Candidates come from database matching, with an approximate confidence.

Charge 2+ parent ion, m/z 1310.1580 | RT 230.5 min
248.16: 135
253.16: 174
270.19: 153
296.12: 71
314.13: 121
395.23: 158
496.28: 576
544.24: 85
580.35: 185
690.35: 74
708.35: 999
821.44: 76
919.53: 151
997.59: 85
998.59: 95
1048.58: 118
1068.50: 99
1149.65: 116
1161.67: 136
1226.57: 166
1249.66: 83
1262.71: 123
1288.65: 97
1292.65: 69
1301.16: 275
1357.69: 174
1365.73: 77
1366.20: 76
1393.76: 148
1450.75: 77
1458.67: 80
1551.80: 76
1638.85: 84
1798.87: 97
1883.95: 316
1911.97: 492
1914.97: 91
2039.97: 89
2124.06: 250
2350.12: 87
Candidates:
  LRPAAAPLEELTMGTSC(cam)LPDTFTK, 99%
Precursor error: -2.7 ppm; Source protein: General transcription factor 3C polypeptide 1 (GTF3C1, Q12789); Location: 1688-1711; Taxon: Homo sapiens; Measured neutral mass: 2618.301 Da; Residues the ladder does not order: L1-R2, P3-A6, P7-E9, P19-D20, T23-K24
Matched peaks:
248.16 → y2
253.16 → b2-NH3
270.19 → b2
296.12 → internal PDT-H2O
314.13 → internal PDT
395.23 → y3
496.28 → y4
580.35 → b6
690.35 → y6-H2O
708.35 → y6
821.44 → y7
919.53 → b9
1048.58 → b10
1068.50 → y9
1161.67 → b11
1226.57 → y11
1262.71 → b12
1301.16 → p-H2O^2+
1393.76 → b13
1450.75 → b14
1458.67 → y13
1551.80 → b15
1638.85 → b16
1798.87 → b17
1911.97 → b18
2039.97 → y18
2124.06 → b20
2350.12 → y22

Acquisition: The sample derives from Homo sapiens. Experimental condition: strain: K562; treatment: none (nuclear proteome); extract: nuclear extract, FASP digest; method: label-free, SAX fractionation; fraction: SAX pH 8. Digestion: trypsin. Fragmentation method: HCD.